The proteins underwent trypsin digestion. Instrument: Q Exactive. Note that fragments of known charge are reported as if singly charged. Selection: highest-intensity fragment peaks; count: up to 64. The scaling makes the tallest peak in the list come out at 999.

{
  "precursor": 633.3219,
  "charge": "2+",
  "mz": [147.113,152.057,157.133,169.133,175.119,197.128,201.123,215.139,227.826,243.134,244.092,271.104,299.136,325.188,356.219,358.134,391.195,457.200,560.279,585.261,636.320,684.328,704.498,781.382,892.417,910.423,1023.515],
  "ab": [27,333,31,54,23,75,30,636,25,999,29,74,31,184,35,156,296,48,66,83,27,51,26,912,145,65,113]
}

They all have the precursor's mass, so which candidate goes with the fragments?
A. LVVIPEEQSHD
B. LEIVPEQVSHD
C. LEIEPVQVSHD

LEIEPVQVSHD, listed as C. Matched b and y fragment ions: 2 for A, 8 for B and 11 for C.

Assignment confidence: 0.99
Annotated peaks:
- PV-CO internal, 169.133
- PV internal, 197.128
- a2, 215.139
- b2, 243.134
- y2, 271.104
- PVQ internal, 325.188
- b3, 356.219
- y3, 358.134
- y7++, 391.195
- y4, 457.200
- y5, 585.261
- y6, 684.328
- y7, 781.382
- y8-H2O, 892.417
- y8, 910.423
- y9, 1023.515